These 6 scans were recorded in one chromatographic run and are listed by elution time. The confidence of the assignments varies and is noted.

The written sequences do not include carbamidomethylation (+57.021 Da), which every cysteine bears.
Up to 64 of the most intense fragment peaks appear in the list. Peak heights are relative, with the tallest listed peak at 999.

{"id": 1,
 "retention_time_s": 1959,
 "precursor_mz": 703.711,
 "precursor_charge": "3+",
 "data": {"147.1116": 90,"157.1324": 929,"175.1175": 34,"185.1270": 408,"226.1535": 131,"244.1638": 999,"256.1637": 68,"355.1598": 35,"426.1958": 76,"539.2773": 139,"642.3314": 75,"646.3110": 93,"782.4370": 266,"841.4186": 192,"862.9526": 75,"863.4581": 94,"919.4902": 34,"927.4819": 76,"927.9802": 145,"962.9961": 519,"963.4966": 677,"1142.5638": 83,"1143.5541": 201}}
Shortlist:
1. AIAEEITRQ[Deamidated]EGKPEQAIPK [leaning]
Labelled peaks: 244.1638 -> y2, 157.1324 -> a2, 963.4966 -> y17++ 13C, 962.9961 -> y17++, 185.1270 -> b2, 782.4370 -> y7, 841.4186 -> b15++, 927.9802 -> y16++ 13C, 539.2773 -> internal PEQAI, 226.1535 -> y2-H2O, 863.4581 -> y15++ 13C, 147.1116 -> y1, 1142.5638 -> b10, 426.1958 -> internal PEQA, 927.4819 -> y16++, 642.3314 -> y17+++, 862.9526 -> y15++, 256.1637 -> b3, 355.1598 -> internal PEQ

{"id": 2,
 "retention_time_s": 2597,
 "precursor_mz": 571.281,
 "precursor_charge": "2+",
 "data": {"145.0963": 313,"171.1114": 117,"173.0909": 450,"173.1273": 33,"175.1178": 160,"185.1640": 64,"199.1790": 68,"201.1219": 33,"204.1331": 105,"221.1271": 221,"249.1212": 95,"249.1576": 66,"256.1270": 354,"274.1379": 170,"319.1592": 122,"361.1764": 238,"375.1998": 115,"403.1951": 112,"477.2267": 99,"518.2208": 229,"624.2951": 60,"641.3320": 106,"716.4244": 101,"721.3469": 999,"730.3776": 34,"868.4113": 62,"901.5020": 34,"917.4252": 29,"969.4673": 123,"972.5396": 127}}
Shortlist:
1. TATFPFSAN[Deamidated]GK [confident]
Share of listed intensity explained: 78% | Cleavages seen: 7 of 10
Labelled peaks: 721.3469 -> y7, 173.0909 -> b2, 256.1270 -> b3-H2O, 145.0963 -> a2, 361.1764 -> y7++, 518.2208 -> internal PFSAN[Deamidated], 221.1271 -> internal TF-CO, 274.1379 -> b3, 969.4673 -> y9, 319.1592 -> y3, 403.1951 -> b4-H2O, 204.1331 -> y2, 477.2267 -> y5, 249.1212 -> internal TF, 868.4113 -> y8, 624.2951 -> y6

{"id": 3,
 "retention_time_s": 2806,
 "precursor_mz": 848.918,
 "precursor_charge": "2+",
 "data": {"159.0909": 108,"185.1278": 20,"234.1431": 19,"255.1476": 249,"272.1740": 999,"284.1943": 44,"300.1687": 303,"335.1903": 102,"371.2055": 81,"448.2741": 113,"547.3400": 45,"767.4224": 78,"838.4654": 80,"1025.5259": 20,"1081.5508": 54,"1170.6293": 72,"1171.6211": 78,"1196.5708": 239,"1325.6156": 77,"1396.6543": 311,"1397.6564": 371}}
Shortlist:
1. WIAEN[Deamidated]GGEAGYVITSK as its M+1 isotope [fairly confident]
Share of listed intensity explained: 87% | Cleavages seen: 10 of 15
Labelled peaks: 272.1740 -> a2, 1397.6564 -> y14 13C, 1396.6543 -> y14, 300.1687 -> b2, 1196.5708 -> y12, 448.2741 -> y4, 159.0909 -> Imm-W, 335.1903 -> y3, 371.2055 -> b3, 838.4654 -> y8, 767.4224 -> y7, 1325.6156 -> y13, 1081.5508 -> y11, 547.3400 -> y5, 185.1278 -> internal IA, 234.1431 -> y2

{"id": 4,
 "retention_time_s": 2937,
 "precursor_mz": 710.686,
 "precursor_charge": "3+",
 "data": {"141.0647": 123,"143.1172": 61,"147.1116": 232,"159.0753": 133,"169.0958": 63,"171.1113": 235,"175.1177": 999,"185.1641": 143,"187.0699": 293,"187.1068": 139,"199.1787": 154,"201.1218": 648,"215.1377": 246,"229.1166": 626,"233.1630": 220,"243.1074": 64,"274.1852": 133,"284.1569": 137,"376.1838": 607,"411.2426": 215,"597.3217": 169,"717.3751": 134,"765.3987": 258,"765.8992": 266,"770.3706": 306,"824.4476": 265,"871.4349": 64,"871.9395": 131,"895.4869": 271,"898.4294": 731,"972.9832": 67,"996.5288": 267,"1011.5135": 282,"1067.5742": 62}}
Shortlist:
1. AN[Deamidated]GQQTPHDLATALNWHVR [tentative]
2. ANGQ[Deamidated]QTPHDLATALNWHVR [doubtful]
3. ANGQQ[Deamidated]TPHDLATALNWHVR [doubtful]
Labelled peaks (first sequence): 175.1177 -> y1, 187.0699 -> b2, 895.4869 -> y7, 996.5288 -> y8, 765.8992 -> y13++ 13C, 824.4476 -> y6, 765.3987 -> y13++, 411.2426 -> y3, 597.3217 -> y4, 159.0753 -> a2, 274.1852 -> y2, 871.9395 -> y15-NH3++ 13C, 871.4349 -> y15-NH3++, 1067.5742 -> y9

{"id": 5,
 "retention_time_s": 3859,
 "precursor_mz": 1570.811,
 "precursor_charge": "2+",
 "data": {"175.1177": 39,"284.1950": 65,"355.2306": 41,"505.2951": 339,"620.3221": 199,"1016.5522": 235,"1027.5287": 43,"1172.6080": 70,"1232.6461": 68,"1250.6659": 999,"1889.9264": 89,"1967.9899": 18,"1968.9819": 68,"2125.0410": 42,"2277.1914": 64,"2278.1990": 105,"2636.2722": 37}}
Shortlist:
1. GILAYSEEPLVSSDIVTDPHPSIVDSGLTK as its M+1 isotope [fairly confident]
Share of listed intensity explained: 94% | Cleavages seen: 8 of 29
Labelled peaks: 1250.6659 -> y12, 505.2951 -> y5, 1016.5522 -> y10, 620.3221 -> y6, 2278.1990 -> y22 13C, 1889.9264 -> b18, 1172.6080 -> b11, 1968.9819 -> b19-H2O, 1232.6461 -> y12-H2O, 284.1950 -> b3, 2277.1914 -> y22, 355.2306 -> b4, 1967.9899 -> y19

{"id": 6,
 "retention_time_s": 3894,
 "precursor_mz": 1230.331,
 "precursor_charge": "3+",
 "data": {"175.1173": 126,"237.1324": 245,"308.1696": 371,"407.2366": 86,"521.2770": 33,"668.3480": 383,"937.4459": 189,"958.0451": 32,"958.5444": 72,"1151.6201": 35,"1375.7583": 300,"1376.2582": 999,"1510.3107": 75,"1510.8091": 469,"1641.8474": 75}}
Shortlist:
1. VHAVNFPGDPYPIHIDATFVPLRPGLIINNPHR as its M+2 isotope [leaning]
2. VHAVNFPGDPYPIHIDATFVPLRPGLIIN[Deamidated]NPHR as its M+1 isotope [doubtful]
The extra dalton could be deamidation or an isotope peak.
Labelled peaks (first sequence): 1376.2582 -> y24++ 13C, 1510.8091 -> y27++ 13C, 668.3480 -> b6, 308.1696 -> b3, 1375.7583 -> y24++, 237.1324 -> b2, 937.4459 -> b9, 175.1173 -> y1, 407.2366 -> b4, 1510.3107 -> y27++, 958.5444 -> y17++ 13C, 521.2770 -> b5, 958.0451 -> y17++

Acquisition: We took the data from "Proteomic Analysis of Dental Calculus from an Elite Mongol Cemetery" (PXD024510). Dental calculus demineralised and proteins extracted by SP3 modified for calculus, trypsin digestion; nanoLC on C18 HSS T3 column, Q Exactive or Q Exactive HF, data-dependent top-12 HCD. Sample conditions: organism: Homo sapiens; material: dental calculus (archaeological); extract: SP3 protein extraction, trypsin digest. The peptides result from digestion with trypsin.